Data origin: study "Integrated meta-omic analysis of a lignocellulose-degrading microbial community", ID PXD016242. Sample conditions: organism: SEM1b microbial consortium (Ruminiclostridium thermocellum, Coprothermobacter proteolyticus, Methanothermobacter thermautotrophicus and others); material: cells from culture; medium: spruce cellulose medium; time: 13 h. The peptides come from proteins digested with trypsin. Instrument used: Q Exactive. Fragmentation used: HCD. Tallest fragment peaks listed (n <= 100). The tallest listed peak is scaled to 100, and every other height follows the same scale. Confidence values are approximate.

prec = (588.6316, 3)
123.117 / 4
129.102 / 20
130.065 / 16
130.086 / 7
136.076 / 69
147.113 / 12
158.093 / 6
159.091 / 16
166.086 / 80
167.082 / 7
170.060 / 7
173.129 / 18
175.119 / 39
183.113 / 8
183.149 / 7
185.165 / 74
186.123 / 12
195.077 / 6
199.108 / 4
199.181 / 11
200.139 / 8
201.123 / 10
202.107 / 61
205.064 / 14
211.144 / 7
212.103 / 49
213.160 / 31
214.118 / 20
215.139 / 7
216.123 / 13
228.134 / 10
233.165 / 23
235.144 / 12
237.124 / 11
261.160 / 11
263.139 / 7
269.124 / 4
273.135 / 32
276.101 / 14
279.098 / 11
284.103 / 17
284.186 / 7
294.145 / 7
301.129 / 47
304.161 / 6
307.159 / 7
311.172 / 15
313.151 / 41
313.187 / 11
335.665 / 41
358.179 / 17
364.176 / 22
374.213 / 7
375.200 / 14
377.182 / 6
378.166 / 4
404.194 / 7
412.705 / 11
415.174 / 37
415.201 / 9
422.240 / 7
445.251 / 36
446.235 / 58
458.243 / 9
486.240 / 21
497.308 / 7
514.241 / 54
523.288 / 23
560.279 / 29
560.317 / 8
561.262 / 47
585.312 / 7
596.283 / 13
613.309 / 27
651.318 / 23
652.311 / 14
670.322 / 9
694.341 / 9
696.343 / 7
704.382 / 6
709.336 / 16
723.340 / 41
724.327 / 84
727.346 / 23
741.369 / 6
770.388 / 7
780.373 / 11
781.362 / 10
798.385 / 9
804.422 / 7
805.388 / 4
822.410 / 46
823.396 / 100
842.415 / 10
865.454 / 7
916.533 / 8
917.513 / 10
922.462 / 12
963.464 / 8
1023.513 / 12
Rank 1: NWNVVQTVVYDAAQ[Deamidated]R
Match confidence: 99%
Formula: C78H118N22O25
Intensity explained: 37%
Cleavages seen: 13 of 14
Neutral mass: 1762.873 Da
Stretches of unproven order: N1-W2
Fragment matches:
m/z 136.08: immonium Y
m/z 158.09: y(1)-NH3+
m/z 159.09: immonium W
m/z 175.12: y(1)+
m/z 273.14: a(2)+
m/z 284.10: b(2)-NH3+
m/z 301.13: b(2)+
m/z 304.16: y(2)+
m/z 313.19: int NVV
m/z 375.20: y(3)+
m/z 378.17: int VYD
m/z 415.17: b(3)+
m/z 446.24: y(4)+
m/z 514.24: b(4)+
m/z 561.26: y(5)+
m/z 585.31: a(5)+
m/z 596.28: b(5)-NH3+
m/z 613.31: b(5)+
m/z 724.33: y(6)+
m/z 741.37: b(6)+
m/z 805.39: y(7)-H2O+
m/z 823.40: y(7)+
m/z 842.42: b(7)+
m/z 922.46: y(8)+
m/z 1023.51: y(9)+